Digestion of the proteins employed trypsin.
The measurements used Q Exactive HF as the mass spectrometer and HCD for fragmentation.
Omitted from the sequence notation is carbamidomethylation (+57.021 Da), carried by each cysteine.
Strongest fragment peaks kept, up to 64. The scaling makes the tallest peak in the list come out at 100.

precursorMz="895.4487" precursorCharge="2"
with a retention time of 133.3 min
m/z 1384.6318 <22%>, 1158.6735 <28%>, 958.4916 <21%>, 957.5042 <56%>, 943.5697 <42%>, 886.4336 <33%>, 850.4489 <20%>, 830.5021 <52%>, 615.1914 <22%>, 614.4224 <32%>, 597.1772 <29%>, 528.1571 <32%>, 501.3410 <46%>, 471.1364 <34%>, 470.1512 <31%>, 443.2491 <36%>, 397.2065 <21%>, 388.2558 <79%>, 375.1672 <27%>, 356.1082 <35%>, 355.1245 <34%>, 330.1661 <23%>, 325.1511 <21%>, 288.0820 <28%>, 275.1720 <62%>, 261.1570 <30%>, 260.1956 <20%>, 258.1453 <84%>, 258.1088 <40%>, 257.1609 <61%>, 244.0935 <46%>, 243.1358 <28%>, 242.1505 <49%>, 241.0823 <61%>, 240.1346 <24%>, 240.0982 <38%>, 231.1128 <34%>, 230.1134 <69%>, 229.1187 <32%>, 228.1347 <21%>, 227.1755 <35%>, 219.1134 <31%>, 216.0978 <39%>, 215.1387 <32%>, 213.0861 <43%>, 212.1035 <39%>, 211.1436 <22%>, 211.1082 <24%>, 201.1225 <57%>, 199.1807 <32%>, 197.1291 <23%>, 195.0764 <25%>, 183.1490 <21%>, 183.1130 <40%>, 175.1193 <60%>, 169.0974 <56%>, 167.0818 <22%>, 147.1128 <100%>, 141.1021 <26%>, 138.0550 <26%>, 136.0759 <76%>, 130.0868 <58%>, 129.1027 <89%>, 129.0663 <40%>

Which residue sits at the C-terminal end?
K, lysine.

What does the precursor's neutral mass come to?
Subtract 1.00728 from the m/z and multiply the result by 2: 1788.883 Da.

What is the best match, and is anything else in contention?
  QEDDGSSQLTDLLLQK - 99%

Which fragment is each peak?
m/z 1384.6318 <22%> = b13-H2O+, 1158.6735 <28%> = y10+, 958.4916 <21%> = none, 957.5042 <56%> = none, 943.5697 <42%> = none, 886.4336 <33%> = precursor-H2O++, 850.4489 <20%> = none, 830.5021 <52%> = y7+, 615.1914 <22%> = b6-NH3+, 614.4224 <32%> = y5+, 597.1772 <29%> = none, 528.1571 <32%> = b5-NH3+, 501.3410 <46%> = y4+, 471.1364 <34%> = b4-NH3+, 470.1512 <31%> = b4-H2O+, 443.2491 <36%> = int. LTDL, 397.2065 <21%> = none, 388.2558 <79%> = y3+, 375.1672 <27%> = none, 356.1082 <35%> = b3-NH3+, 355.1245 <34%> = b3-H2O+, 330.1661 <23%> = int. LTD, 325.1511 <21%> = none, 288.0820 <28%> = int. DDG, 275.1720 <62%> = y2+, 261.1570 <30%> = none, 260.1956 <20%> = none, 258.1453 <84%> = y2-NH3+, 258.1088 <40%> = b2+, 257.1609 <61%> = y2-H2O+, 244.0935 <46%> = none, 243.1358 <28%> = none, 242.1505 <49%> = int. QL, 241.0823 <61%> = b2-NH3+, 240.1346 <24%> = none, 240.0982 <38%> = b2-H2O+, 231.1128 <34%> = none, 230.1134 <69%> = a2+, 229.1187 <32%> = int. DL, 228.1347 <21%> = none, 227.1755 <35%> = int. LL, 219.1134 <31%> = none, 216.0978 <39%> = int. SQ, 215.1387 <32%> = int. LT, 213.0861 <43%> = none, 212.1035 <39%> = none, 211.1436 <22%> = none, 211.1082 <24%> = none, 201.1225 <57%> = int. DL-CO, 199.1807 <32%> = int. LL-CO, 197.1291 <23%> = int. LT-H2O, 195.0764 <25%> = none, 183.1490 <21%> = none, 183.1130 <40%> = none, 175.1193 <60%> = none, 169.0974 <56%> = none, 167.0818 <22%> = none, 147.1128 <100%> = y1+, 141.1021 <26%> = none, 138.0550 <26%> = none, 136.0759 <76%> = none, 130.0868 <58%> = y1-NH3+, 129.1027 <89%> = y1-H2O+, 129.0663 <40%> = none